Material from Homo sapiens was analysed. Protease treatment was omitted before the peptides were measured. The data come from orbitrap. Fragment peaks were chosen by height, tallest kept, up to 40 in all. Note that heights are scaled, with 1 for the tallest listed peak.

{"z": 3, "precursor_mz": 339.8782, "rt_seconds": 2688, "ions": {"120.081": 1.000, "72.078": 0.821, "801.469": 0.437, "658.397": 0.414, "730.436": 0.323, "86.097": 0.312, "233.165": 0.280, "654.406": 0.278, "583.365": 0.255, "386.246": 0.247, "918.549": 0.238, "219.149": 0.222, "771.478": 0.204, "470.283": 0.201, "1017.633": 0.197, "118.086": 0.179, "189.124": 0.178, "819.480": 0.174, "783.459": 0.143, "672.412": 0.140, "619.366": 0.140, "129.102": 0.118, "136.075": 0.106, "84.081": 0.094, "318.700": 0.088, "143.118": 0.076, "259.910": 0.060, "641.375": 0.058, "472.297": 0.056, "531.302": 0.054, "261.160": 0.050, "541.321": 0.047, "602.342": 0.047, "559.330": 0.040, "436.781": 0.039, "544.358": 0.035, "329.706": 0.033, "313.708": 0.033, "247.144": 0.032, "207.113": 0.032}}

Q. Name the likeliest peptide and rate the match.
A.
  VFLNRAKAV (prob. 0.99)

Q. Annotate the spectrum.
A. 84.081 = imm K-NH3; 86.097 = imm L/I; 118.086 = y1; 120.081 = imm F; 189.124 = y2; 219.149 = a2; 233.165 = internal FL-CO; 247.144 = b2; 261.160 = internal FL; 329.706 = y6²⁺; 386.246 = y7²⁺; 470.283 = internal NRAK; 531.302 = internal FLNR; 544.358 = y5; 641.375 = y6-NH3; 658.397 = y6; 771.478 = y7; 918.549 = y8

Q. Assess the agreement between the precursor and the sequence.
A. We calculate m/z 339.8783, so the error is -0.3 ppm.

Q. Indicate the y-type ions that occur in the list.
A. y1, y2, y5, y6, y7 and y8.